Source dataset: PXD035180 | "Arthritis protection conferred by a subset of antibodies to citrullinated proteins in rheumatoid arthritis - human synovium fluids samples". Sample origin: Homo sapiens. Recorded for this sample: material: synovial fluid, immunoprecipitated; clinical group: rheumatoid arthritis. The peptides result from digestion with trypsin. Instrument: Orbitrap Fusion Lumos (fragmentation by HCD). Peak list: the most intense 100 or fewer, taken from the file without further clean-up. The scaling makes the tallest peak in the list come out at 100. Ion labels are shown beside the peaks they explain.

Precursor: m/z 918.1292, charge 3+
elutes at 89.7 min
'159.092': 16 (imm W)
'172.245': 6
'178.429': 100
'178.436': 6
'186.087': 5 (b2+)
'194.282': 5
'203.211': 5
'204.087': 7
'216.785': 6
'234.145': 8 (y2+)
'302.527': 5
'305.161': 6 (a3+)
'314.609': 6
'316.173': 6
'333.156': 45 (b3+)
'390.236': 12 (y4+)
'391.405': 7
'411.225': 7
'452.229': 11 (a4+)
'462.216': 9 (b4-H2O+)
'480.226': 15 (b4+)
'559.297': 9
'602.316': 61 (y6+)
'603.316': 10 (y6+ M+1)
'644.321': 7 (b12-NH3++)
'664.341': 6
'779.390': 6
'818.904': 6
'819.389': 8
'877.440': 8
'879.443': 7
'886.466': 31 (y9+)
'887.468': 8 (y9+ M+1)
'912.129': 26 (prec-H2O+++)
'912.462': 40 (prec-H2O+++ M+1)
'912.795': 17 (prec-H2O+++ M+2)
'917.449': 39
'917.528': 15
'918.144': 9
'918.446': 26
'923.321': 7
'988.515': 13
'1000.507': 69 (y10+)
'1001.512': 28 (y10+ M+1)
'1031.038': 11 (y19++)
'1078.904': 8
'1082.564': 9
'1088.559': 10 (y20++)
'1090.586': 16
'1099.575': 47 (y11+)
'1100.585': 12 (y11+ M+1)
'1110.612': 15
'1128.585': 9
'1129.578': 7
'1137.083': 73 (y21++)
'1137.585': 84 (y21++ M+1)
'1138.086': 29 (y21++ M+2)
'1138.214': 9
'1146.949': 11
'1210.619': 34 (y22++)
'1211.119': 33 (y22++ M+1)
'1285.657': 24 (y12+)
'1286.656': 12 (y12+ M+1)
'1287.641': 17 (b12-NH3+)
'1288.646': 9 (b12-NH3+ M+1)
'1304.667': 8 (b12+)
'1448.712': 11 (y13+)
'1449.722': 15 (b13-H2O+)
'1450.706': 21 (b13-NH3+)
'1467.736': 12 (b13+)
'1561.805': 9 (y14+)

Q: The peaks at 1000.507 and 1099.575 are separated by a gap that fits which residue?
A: gap=99.068; residue=valine (V); residue mass=99.068

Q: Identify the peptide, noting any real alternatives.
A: {"QGFFPDSVNKALYWVNGQVPDGVSK": "firm"}

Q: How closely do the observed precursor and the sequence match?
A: With a calculated m/z of 918.1292, the error comes to 0.0 ppm.

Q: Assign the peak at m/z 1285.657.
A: m/z 1285.657: y12+, the last 12 residues (WVNGQVPDGVSK), charge 1+.

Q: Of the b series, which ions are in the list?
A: b2, b3, b4, b12 and b13.